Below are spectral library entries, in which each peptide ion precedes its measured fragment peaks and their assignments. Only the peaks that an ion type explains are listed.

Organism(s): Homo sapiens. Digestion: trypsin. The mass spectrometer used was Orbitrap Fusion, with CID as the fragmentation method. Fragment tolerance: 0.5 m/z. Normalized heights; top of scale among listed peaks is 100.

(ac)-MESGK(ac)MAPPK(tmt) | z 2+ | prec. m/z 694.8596
#1 473.23   3 y2
#2 570.34   100 y3
#3 571.37   7 y3+i
#4 617.07   15 b5
#5 641.22   22 y4
#6 686.01   13 parent-H2O²⁺
#7 748.28   22 b6
#8 749.42   2 b6+i
#9 772.44   6 y5
#10 819.22   83 b7
#11 1013.51   2 b9
Assignment confidence: confident

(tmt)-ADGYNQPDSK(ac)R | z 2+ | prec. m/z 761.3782
#1 301.31   13 b1
#2 328.23   6 y2-NH3
#3 415.22   8 y3-NH3
#4 416.20   69 b2
#5 432.25   90 y3
#6 433.18   9 y3+i
#7 473.17   9 b3
#8 529.23   6 y4-H2O
#9 636.37   23 b4
#10 644.37   28 y5
#11 752.68   52 parent-H2O²⁺
#12 878.43   50 b6
#13 879.34   7 b6+i
#14 886.37   13 y7
#15 1090.59   100 b8
#16 1106.59   98 y9
#17 1107.77   11 y9+i
#18 1177.58   11 b9
Assignment confidence: confident

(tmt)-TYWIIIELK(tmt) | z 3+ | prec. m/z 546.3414
#1 366.47   9 y4²⁺
#2 376.24   62 y1
#3 377.29   11 y1+i
#4 422.84   5 y5²⁺
#5 453.97   31 b5²⁺
#6 489.35   35 y2
#7 490.37   8 y2+i
#8 510.61   79 b6²⁺
#9 575.05   100 b7²⁺
#10 600.30   3 y3-H2O
#11 618.33   26 y3
#12 619.29   8 y3+i
#13 631.26   41 b8²⁺
#14 680.21   2 b3
#15 731.40   7 y4
#16 732.42   3 y4+i
#17 793.38   11 b4
#18 794.45   6 b4+i
#19 906.48   16 b5
#20 907.52   10 b5+i
#21 1019.64   3 b6
#22 1020.57   1 b6+i
#23 1148.64   3 b7
Assignment confidence: confident

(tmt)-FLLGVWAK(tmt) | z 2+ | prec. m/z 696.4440
#1 376.21   73 y1
#2 447.23   32 y2
#3 490.29   72 b2
#4 508.37   18 y7²⁺
#5 633.43   100 y3
#6 660.42   49 b4
#7 661.38   27 b4+i
#8 687.35   65 parent-H2O²⁺
#9 759.47   84 b5
#10 789.39   83 y5
#11 902.57   51 y6
#12 1015.65   47 y7
#13 1016.79   15 y7+i
Assignment confidence: confident

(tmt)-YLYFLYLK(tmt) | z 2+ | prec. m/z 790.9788
#1 365.27   18 a1
#2 376.27   65 y1
#3 393.18   37 b1
#4 489.26   43 y2
#5 506.32   59 b2
#6 652.38   73 y3
#7 669.40   76 b3
#8 765.43   100 y4
#9 766.29   19 y4+i
#10 912.59   69 y5
#11 929.54   68 b5
#12 1075.72   68 y6
#13 1092.62   57 b6
#14 1188.84   53 y7
#15 1205.78   25 b7
Assignment confidence: confident